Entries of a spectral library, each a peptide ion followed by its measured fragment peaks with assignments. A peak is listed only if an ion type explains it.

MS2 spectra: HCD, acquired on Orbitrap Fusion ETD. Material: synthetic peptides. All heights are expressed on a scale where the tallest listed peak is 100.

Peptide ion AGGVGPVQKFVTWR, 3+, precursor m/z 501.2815
101.0711 / 7 = a2 | 120.0809 / 3 = imm F
127.0865 / 4 = internal GP-CO | 129.0660 / 15 = b2
129.1023 / 19 = internal GV-CO | 155.0813 / 7 = internal GP
157.0971 / 3 = internal GV | 169.1336 / 5 = internal PV-CO
175.1193 / 5 = y1 | 186.0875 / 14 = b3
197.1284 / 2 = internal PV | 214.1189 / 3 = internal GGV
254.1493 / 5 = internal VGP | 257.1609 / 21 = a4
271.1409 / 2 = internal GGVG | 285.1549 / 3 = b4
325.1875 / 3 = internal PVQ | 361.1979 / 4 = y2
382.2068 / 5 = internal GPVQ | 418.7437 / 2 = y6 2+
462.2452 / 15 = y3 | 473.7668 / 5 = y7-H2O 2+
474.2631 / 6 = y7-NH3 2+ | 482.7736 / 3 = y7 2+
532.3084 / 3 = y8 2+ | 561.3143 / 13 = y4
572.3175 / 2 = y9-NH3 2+ | 580.8322 / 23 = y9 2+
600.3403 / 2 = y10-H2O 2+ | 600.8320 / 6 = y10-NH3 2+
609.3429 / 100 = y10 2+ | 658.8772 / 11 = y11 2+
687.3878 / 43 = y12 2+ | 706.8951 / 2 = y13-H2O 2+
707.3942 / 3 = y13-H2O 2+ M+1 | 708.3824 / 27 = y5
715.8986 / 61 = y13 2+ | 836.4777 / 20 = y6
947.5125 / 2 = y7-NH3 | 964.5358 / 17 = y7
1063.6095 / 4 = y8 | 1160.6537 / 3 = y9
1217.6750 / 2 = y10
Probability: 99%

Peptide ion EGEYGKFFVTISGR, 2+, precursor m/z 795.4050
102.0550 / 3 = a1 | 120.0807 / 6 = imm F
136.0759 / 19 = imm Y | 175.1189 / 12 = y1
186.1239 / 16 = internal GK | 187.0713 / 6 = b2
298.1027 / 12 = b3-H2O | 316.1137 / 29 = b3
319.1715 / 13 = y3 | 349.1860 / 13 = internal YGK
350.1372 / 6 = internal GEY | 432.2554 / 7 = y4
461.1625 / 3 = b4-H2O | 527.8055 / 9 = y9 2+
533.3041 / 36 = y5 | 536.1994 / 5 = b5
556.3148 / 10 = y10 2+ | 632.3723 / 25 = y6
637.8492 / 30 = y11 2+ | 664.2983 / 8 = b6
693.3661 / 3 = y12-H2O 2+ | 702.3713 / 3 = y12 2+
730.8781 / 18 = y13 2+ | 779.4411 / 65 = y7
786.3953 / 100 = precursor-H2O 2+ | 793.3521 / 13 = b7-H2O
811.3600 / 14 = b7 | 926.5104 / 92 = y8
958.4314 / 6 = b8 | 1054.6097 / 20 = y9
1055.5953 / 6 = y9 M+1 | 1057.5012 / 3 = b9
1111.6273 / 41 = y10 | 1274.6991 / 11 = y11
Probability: 99%

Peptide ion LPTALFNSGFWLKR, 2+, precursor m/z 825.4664
120.0806 / 5 = imm F | 175.1191 / 24 = y1
181.0972 / 4 = internal PT-H2O | 183.1492 / 19 = a2
199.1078 / 7 = internal PT | 211.1441 / 14 = b2
252.1343 / 11 = internal PTA-H2O | 268.1649 / 5 = internal TAL-H2O
270.1451 / 16 = internal PTA | 286.1753 / 3 = internal TAL
294.1813 / 5 = b3-H2O | 303.2141 / 6 = y2
312.1918 / 13 = b3 | 355.2338 / 16 = a4
365.2186 / 11 = b4-H2O | 383.2291 / 48 = b4
416.2955 / 6 = y3 | 468.3184 / 18 = a5
478.3052 / 4 = b5-H2O | 496.3119 / 18 = b5
530.2977 / 8 = internal PTALF | 577.8092 / 6 = y9 2+
602.3803 / 8 = y4 | 615.3868 / 5 = a6
634.3490 / 7 = y10 2+ | 643.3788 / 6 = b6
669.8720 / 17 = y11 2+ | 711.3864 / 14 = y12-H2O 2+
720.3945 / 15 = y12 2+ | 749.4470 / 4 = y5
757.4275 / 3 = b7 | 759.9163 / 6 = y13-H2O 2+
760.4058 / 15 = y13-NH3 2+ | 768.9197 / 100 = y13 2+
806.4679 / 17 = y6 | 816.4596 / 23 = precursor-H2O 2+
816.9544 / 28 = precursor-NH3 2+ | 893.4989 / 26 = y7
990.5179 / 4 = y8-NH3 | 1007.5423 / 53 = y8
1137.5826 / 6 = y9-NH3 | 1154.6091 / 97 = y9
1267.6946 / 36 = y10 | 1338.7306 / 20 = y11
1439.7816 / 25 = y12 | 1536.8196 / 2 = y13
Probability: 99%

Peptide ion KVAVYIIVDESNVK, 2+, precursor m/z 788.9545
101.1073 / 5 = a1 | 129.1024 / 100 = y1-H2O
130.0863 / 9 = y1-NH3 | 136.0758 / 4 = imm Y
147.1128 / 19 = y1 | 171.1126 / 3 = internal VA
210.1605 / 3 = b2-H2O | 228.1711 / 10 = b2
246.1798 / 4 = y2 | 270.1812 / 4 = internal VAV
282.1825 / 5 = b3-NH3 | 299.2076 / 10 = b3
334.1772 / 11 = internal AVY | 370.2812 / 25 = a4
398.2773 / 26 = b4 | 447.2554 / 28 = y4
533.3463 / 12 = a5 | 561.3391 / 20 = b5
576.2987 / 22 = y5 | 646.4324 / 10 = a6
674.4264 / 26 = b6 | 691.3261 / 27 = y6
886.5794 / 9 = b8 | 903.4780 / 58 = y8
1016.5637 / 48 = y9 | 1179.6257 / 72 = y10
1278.6973 / 22 = y11 | 1349.7292 / 54 = y12
1448.7950 / 12 = y13
Probability: 99%